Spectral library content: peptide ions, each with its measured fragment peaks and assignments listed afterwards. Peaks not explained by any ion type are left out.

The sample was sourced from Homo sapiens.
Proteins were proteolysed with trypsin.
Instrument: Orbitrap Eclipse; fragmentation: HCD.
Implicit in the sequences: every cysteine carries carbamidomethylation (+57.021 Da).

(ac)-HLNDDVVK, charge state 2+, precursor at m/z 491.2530
129.102,999 y1-H2O+
130.086,448 y1-NH3+
147.113,702 y1+
152.082,473 a1+
180.077,90 b1+
246.181,167 y2+
265.166,113 a2+
275.151,98 b2-H2O+
293.161,158 b2+
345.251,59 y3+
444.171,67 NDDV internal
482.250,185 precursor-H2O++
619.244,143 b5-H2O+
637.257,421 b5+
689.347,197 y6+
708.333,77 a6+
718.318,122 b6-H2O+
736.324,307 b6+
802.432,141 y7+
Confidence in the match: 0.90